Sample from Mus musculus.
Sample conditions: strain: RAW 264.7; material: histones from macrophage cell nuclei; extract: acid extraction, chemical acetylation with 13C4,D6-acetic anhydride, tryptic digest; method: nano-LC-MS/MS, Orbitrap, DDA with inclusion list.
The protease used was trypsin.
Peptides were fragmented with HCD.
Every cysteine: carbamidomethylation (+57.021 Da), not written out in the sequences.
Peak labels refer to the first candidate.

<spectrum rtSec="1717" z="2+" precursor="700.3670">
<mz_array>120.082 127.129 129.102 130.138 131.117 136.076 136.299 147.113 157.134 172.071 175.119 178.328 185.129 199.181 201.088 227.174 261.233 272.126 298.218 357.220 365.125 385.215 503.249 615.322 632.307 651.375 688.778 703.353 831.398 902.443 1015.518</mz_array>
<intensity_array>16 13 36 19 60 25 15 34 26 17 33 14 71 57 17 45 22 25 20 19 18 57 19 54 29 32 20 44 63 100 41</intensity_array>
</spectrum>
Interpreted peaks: 175.12 -> y1 +R, 503.25 -> y4 +EQA, 632.31 -> y5 +E, 831.40 -> y7 +QA, 902.44 -> y8 +A, 1015.52 -> y9 +I, 185.13 -> b2 +IA, 385.22 -> b4 +AE, 157.13 -> a2, 201.09 -> internal-AE, 272.13 -> internal-AAE
Peptide call: IAAEIAQAEEQAR (prob. 99%)
Modifications: none
Molecular formula: C58H98N18O22
Calculated mass: 1398.7103 Da
Matched intensity: 45%
Source protein: SWI/SNF-related matrix-associated actin-dependent regulator of chromatin subfamily E member 1 (Smarce1, O54941)
Measured neutral mass: 1398.719 Da